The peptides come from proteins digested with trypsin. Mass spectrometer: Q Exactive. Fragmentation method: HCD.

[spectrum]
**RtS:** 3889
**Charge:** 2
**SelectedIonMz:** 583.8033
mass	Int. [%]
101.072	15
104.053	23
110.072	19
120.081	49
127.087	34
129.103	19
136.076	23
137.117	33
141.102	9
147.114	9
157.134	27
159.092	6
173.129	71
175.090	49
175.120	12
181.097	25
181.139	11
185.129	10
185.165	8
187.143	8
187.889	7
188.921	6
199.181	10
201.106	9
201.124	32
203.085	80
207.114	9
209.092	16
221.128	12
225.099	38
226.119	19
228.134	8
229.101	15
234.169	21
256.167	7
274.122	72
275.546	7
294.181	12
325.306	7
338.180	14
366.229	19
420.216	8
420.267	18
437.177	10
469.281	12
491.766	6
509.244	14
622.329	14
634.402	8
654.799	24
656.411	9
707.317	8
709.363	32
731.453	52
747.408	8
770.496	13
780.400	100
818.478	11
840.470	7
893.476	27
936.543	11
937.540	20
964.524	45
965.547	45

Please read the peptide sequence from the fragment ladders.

Since the precursor at m/z 583.8033 has charge 2+, its neutral mass is 1165.592 Da.

Reading the y ions from the C-terminus, with water plus a proton (19.018) as the start:
y1 175.120: +156.102 = R
y2 338.180: +163.060 = Y
y4 509.244: +171.064 = possibly G + N (order not shown)
y5 622.329: +113.085 = L/I
y6 709.363: +87.034 = S
y7 780.400: +71.037 = A
y8 893.476: +113.076 = L/I
y9 964.524: +71.048 = A
Last y ion to MH+: 202.08 = possibly A + M, or C + V, or D + S (order not shown)

b ladder from the N-terminus, baseline proton = 1.007:
b2 203.085: +202.078 = possibly A + M, or C + V, or D + S, or T + T (order not shown)
b3 274.122: +71.037 = A

Combined: <gap 202.078>ALASL<gap 171.064>YR. These steps give only the mass of each gap. I and L are not distinguished.

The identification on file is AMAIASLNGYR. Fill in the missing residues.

202.078 Da is AM, whose residues add up to 202.078.
171.064 Da is NG, whose residues add up to 171.064.
The peptide's calculated mass is 1165.591 Da.

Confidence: almost certain, 99%
Interpreted peaks: y1 +R at 175.120; y2 +Y at 338.180; y4 +NG at 509.244; y5 +L at 622.329; y6 +S at 709.363; y7 +A at 780.400; y8 +I at 893.476; y9 +A at 964.524; b2 +AM at 203.085; b3 +A at 274.122; a2 at 175.090; internal-AIA at 256.167; imm M at 104.053; imm Y at 136.076